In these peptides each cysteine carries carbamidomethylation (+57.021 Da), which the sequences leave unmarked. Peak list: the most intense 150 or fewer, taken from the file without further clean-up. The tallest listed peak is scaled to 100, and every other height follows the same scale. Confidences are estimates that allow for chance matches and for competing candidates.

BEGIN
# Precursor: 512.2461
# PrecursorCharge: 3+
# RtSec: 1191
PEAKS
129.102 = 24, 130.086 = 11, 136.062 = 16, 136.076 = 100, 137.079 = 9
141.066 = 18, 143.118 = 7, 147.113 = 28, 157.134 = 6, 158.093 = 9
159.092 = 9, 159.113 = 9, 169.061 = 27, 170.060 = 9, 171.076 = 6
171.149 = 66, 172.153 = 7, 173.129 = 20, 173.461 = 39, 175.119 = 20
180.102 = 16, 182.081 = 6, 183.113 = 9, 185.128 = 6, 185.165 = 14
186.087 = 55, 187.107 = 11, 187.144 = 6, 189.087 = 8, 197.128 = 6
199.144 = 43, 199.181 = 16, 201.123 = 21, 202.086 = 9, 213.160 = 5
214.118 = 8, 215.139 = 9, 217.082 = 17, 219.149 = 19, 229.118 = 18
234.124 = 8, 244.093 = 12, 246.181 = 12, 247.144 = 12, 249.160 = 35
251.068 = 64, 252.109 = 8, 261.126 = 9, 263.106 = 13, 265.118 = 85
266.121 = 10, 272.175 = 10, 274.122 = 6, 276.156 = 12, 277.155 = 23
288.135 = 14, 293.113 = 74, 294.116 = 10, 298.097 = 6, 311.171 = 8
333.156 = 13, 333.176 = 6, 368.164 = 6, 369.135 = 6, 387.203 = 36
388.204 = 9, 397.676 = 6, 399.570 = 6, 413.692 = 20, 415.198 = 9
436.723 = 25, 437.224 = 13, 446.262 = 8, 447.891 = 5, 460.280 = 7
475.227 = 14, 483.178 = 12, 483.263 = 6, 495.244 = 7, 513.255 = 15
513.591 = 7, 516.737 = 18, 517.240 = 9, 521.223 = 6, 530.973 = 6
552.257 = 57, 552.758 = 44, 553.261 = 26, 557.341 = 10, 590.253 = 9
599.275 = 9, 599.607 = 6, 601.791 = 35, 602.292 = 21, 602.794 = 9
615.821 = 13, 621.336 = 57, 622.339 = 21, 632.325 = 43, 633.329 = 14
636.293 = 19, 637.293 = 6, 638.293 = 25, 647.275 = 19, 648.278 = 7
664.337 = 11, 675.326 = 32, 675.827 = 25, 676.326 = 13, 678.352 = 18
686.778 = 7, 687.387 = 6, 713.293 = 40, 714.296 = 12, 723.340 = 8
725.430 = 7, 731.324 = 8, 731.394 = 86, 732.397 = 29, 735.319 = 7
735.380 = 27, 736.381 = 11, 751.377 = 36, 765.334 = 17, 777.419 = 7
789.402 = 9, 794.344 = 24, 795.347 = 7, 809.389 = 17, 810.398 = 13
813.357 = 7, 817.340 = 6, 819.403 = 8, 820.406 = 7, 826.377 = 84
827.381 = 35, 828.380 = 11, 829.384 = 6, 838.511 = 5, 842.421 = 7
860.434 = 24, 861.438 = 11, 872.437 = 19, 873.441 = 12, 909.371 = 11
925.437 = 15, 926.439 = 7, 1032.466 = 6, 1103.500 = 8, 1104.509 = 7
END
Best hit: ANFVACHNPSYVR (confident)
Mods: only the fixed ones
Chemical formula: C67H99N21O19S
Monoisotopic mass: 1533.7147 Da
Precursor mass error: +1.2 ppm
Share of listed intensity explained: 29%
Precursor neutral mass: 1533.716 Da
Order taken from the database: A1-N2, P9-V12
Peak identities: Y immonium at 136.076, y5 at 621.336, y9(2+) at 552.257, b2 at 186.087, y9(2+) 13C at 552.758, y10(2+) at 601.791, y11(2+) at 675.326, y6 at 735.380, b2-17 at 169.061, y9(2+) 13C2 at 553.261, y7(2+) at 436.723, y11(2+) 13C at 675.827, y5 13C at 622.339, y10(2+) 13C at 602.292, y1 at 175.119, y7 at 872.437, y8(2+) at 516.737, b3 at 333.156, y11(2+) 13C2 at 676.326, y7(2+) 13C at 437.224, internal ACHN at 483.178, y7 13C at 873.441, y6 13C at 736.381, y8(2+) 13C at 517.240, b4-17 at 415.198, y10(2+) 13C2 at 602.794, a2 at 158.093, Y immonium 13C at 137.079, y9 at 1103.500, y12-18(2+) at 723.340, y5(2+) at 311.171, y9 13C at 1104.509, internal ACH at 369.135, y8 at 1032.466

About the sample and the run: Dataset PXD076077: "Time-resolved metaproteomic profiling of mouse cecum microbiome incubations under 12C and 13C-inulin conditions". Protein cleavage by trypsin. Precursors were fragmented using HCD; instrument: Orbitrap Fusion.